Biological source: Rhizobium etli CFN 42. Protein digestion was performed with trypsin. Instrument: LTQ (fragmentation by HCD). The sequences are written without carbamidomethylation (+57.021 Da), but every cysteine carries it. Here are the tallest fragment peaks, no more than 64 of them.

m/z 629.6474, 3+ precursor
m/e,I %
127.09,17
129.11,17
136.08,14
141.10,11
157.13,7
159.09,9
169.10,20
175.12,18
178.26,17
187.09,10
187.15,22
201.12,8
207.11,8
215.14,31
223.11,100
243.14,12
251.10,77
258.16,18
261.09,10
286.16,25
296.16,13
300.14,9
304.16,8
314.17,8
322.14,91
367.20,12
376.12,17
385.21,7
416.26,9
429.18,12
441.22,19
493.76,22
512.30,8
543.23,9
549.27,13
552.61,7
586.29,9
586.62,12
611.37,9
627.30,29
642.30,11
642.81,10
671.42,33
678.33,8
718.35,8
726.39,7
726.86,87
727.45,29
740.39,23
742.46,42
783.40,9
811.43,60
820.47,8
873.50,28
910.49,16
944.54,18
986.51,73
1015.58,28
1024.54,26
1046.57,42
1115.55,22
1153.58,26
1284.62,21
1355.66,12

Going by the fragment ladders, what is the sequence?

Precursor record: m/z 629.6474 | charge 3+ | neutral mass 1885.920 Da.

y series read C-terminus first; origin at water plus a proton (19.018):
y1 175.12: +156.10 = R
y2 304.16: +129.04 = E
y3 441.22: +137.06 = H
y4 627.30: +186.08 = W
y5 740.39: +113.09 = L/I
y6 811.43: +71.04 = A
y7 910.49: +99.06 = V
y8 1024.54: +114.05 = N
y9 1153.58: +129.04 = E
y10 1284.62: +131.04 = M
y11 1355.66: +71.04 = A
Remaining mass between the last y ion and MH+: 531.27 = a gap (residues unknown)

b series | from N-terminus | start H+ (1.007):
b2 251.10: +250.09 = a gap that may be S + Y (this step gives no order)
b3 322.14: +71.04 = A

From b 322.14, y 1355.66 and the neutral mass: 210.13 = a gap that may be L/I + P (this step gives no order)

What the steps support is [250.09]A[210.13]AMENVALWHER; they leave the rest open. I and L are not distinguished.

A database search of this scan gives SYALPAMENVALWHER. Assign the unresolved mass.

SY accounts for the 250.09 gap (calc. 250.095).
LP accounts for the 210.13 gap (calc. 210.137).
Peptide mass: 1885.915 Da (calculated).

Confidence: 99%
Fragment annotation: 136.08 -> Imm-Y, 141.10 -> internal-PA-CO, 159.09 -> Imm-W, 169.10 -> internal-PA, 175.12 -> y1, 223.11 -> a2, 251.10 -> b2, 261.09 -> internal-ME, 300.14 -> internal-PAM, 304.16 -> y2, 322.14 -> b3, 429.18 -> internal-PAME, 441.22 -> y3, 543.23 -> internal-PAMEN, 627.30 -> y4, 642.30 -> internal-PAMENV, 642.81 -> y10++, 678.33 -> y11++, 718.35 -> y12-NH3++, 726.86 -> y12++, 740.39 -> y5, 783.40 -> y13++, 811.43 -> y6, 910.49 -> y7, 1024.54 -> y8, 1153.58 -> y9, 1284.62 -> y10, 1355.66 -> y11